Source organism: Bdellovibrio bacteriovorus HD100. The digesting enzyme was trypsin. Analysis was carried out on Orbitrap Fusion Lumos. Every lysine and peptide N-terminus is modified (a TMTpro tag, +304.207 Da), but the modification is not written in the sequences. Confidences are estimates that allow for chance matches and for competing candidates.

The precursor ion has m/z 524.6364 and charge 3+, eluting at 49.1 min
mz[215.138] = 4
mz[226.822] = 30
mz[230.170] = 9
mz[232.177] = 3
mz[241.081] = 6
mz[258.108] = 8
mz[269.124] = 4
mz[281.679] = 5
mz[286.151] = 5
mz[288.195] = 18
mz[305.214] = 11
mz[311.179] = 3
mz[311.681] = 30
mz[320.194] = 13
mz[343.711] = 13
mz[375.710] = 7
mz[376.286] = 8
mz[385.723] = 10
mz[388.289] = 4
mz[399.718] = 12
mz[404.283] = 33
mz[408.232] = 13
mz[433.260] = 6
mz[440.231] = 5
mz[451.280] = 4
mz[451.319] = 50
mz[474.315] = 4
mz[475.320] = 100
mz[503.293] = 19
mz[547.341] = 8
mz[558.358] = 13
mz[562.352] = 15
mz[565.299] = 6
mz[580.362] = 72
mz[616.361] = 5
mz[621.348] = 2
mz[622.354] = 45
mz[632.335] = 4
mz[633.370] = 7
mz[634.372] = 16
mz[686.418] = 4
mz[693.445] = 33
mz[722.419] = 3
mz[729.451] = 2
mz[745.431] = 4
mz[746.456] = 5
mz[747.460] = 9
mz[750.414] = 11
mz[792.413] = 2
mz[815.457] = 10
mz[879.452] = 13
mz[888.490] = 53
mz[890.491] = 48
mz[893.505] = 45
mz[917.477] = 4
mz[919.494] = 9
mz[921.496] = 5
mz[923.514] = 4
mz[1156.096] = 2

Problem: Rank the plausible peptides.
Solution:
1) VAM[Oxidation]QEIEK, probability 99%

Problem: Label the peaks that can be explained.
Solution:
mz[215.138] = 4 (unassigned)
mz[226.822] = 30 (unassigned)
mz[230.170] = 9 (unassigned)
mz[232.177] = 3 (unassigned)
mz[241.081] = 6 (unassigned)
mz[258.108] = 8 (internal-QE)
mz[269.124] = 4 (unassigned)
mz[281.679] = 5 (y2-H2O++)
mz[286.151] = 5 (unassigned)
mz[288.195] = 18 (unassigned)
mz[305.214] = 11 (whole tag)
mz[311.179] = 3 (unassigned)
mz[311.681] = 30 (unassigned)
mz[320.194] = 13 (unassigned)
mz[343.711] = 13 (unassigned)
mz[375.710] = 7 (unassigned)
mz[376.286] = 8 (a1+)
mz[385.723] = 10 (unassigned)
mz[388.289] = 4 (unassigned)
mz[399.718] = 12 (unassigned)
mz[404.283] = 33 (b1+)
mz[408.232] = 13 (unassigned)
mz[433.260] = 6 (unassigned)
mz[440.231] = 5 (unassigned)
mz[451.280] = 4 (unassigned)
mz[451.319] = 50 (y1+)
mz[474.315] = 4 (unassigned)
mz[475.320] = 100 (b2+)
mz[503.293] = 19 (unassigned)
mz[547.341] = 8 (unassigned)
mz[558.358] = 13 (b3-CH4SO+)
mz[562.352] = 15 (y2-H2O+)
mz[565.299] = 6 (unassigned)
mz[580.362] = 72 (y2+)
mz[616.361] = 5 (unassigned)
mz[621.348] = 2 (unassigned)
mz[622.354] = 45 (b3+)
mz[632.335] = 4 (unassigned)
mz[633.370] = 7 (unassigned)
mz[634.372] = 16 (unassigned)
mz[686.418] = 4 (b4-CH4SO+)
mz[693.445] = 33 (y3+)
mz[722.419] = 3 (a4+)
mz[729.451] = 2 (unassigned)
mz[745.431] = 4 (unassigned)
mz[746.456] = 5 (unassigned)
mz[747.460] = 9 (unassigned)
mz[750.414] = 11 (b4+)
mz[792.413] = 2 (unassigned)
mz[815.457] = 10 (b5-CH4SO+)
mz[879.452] = 13 (b5+)
mz[888.490] = 53 (unassigned)
mz[890.491] = 48 (unassigned)
mz[893.505] = 45 (unassigned)
mz[917.477] = 4 (unassigned)
mz[919.494] = 9 (unassigned)
mz[921.496] = 5 (unassigned)
mz[923.514] = 4 (unassigned)
mz[1156.096] = 2 (unassigned)

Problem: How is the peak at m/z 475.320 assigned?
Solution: Identity of m/z 475.320: b2+ - the first 2 residues (VA), charge 1+.

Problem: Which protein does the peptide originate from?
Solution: Cytochrome-c oxidase fixP chain (fixP, Q6MK03), residues 57 to 64.

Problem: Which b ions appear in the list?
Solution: b1, b2, b3, b4 and b5.

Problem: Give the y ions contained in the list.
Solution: y1, y2 and y3.